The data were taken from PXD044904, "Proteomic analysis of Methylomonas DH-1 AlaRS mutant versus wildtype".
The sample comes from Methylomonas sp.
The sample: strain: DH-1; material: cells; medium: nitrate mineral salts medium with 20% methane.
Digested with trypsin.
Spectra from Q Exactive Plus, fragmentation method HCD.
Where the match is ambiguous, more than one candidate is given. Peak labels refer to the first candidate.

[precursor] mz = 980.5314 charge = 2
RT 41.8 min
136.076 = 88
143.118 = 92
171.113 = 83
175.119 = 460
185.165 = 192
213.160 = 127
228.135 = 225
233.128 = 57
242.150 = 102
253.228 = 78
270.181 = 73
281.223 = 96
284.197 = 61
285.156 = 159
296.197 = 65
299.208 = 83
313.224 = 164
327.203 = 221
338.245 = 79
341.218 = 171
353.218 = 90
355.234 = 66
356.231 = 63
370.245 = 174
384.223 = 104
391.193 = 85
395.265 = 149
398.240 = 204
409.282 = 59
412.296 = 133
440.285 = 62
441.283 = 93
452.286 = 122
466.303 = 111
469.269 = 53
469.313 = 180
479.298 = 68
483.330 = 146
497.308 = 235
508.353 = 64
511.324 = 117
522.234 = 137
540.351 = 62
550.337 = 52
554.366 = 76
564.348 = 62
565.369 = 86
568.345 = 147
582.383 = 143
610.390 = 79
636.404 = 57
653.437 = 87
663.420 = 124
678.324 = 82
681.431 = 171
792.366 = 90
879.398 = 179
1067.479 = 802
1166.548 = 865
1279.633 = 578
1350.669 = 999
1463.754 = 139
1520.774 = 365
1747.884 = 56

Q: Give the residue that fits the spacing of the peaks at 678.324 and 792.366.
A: Subtraction gives 114.042, which matches the residue mass of asparagine (N) (114.043).

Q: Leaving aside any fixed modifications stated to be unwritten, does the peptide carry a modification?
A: None.

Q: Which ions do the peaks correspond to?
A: 1350.669 is y13+, 1166.548 is y11+, 1067.479 is y10+, 1279.633 is y12+, 175.119 is y1+, 1520.774 is y15+, 497.308 is b6+, 228.135 is internal-LGG, 327.203 is b4+, 185.165 is a2+, 469.313 is a6+, 879.398 is y8+, 681.431 is b8+, 341.218 is internal-LGGL, 285.156 is internal-GGLG, 1463.754 is y14+, 522.234 is y4+, 213.160 is b2+, 663.420 is b8-H2O+, 242.150 is internal-GIA, 143.118 is internal-LG-CO, 792.366 is y7+, 653.437 is a8+, 391.193 is y3+, 299.208 is a4+, 171.113 is internal-LG, 678.324 is y6+, 610.390 is b7+, 270.181 is b3+, 479.298 is b6-H2O+, 355.234 is internal-LGIA, 440.285 is b5+, 284.197 is internal-LGI

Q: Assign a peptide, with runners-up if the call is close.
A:
1. VLGGLGIAIVSTSNGVMTDR (firm)

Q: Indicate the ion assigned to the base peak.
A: m/z 1350.669: y13+, the last 13 residues (AIVSTSNGVMTDR), charge 1+.